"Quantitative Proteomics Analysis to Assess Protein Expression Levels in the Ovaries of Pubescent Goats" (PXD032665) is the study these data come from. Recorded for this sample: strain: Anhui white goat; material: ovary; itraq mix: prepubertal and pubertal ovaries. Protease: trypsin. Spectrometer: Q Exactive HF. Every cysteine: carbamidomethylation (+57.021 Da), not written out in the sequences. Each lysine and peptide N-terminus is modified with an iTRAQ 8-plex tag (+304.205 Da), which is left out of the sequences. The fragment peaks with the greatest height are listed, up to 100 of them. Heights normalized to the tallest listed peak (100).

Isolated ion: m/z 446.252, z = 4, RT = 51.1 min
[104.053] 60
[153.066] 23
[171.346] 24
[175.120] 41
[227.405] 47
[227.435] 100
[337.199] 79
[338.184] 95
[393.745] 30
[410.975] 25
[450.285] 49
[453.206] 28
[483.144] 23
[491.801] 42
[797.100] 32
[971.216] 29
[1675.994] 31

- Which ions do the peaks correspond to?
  {"175.120": "y1", "338.184": "y2", "453.206": "y3", "337.199": "b3^2", "393.745": "b4^2", "450.285": "b5^2", "491.801": "b6-H2O^2", "104.053": "immonium M"}

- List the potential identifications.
  #1 RPDLLTMVVDYR: 99%

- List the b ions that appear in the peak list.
  b3, b4 and b5.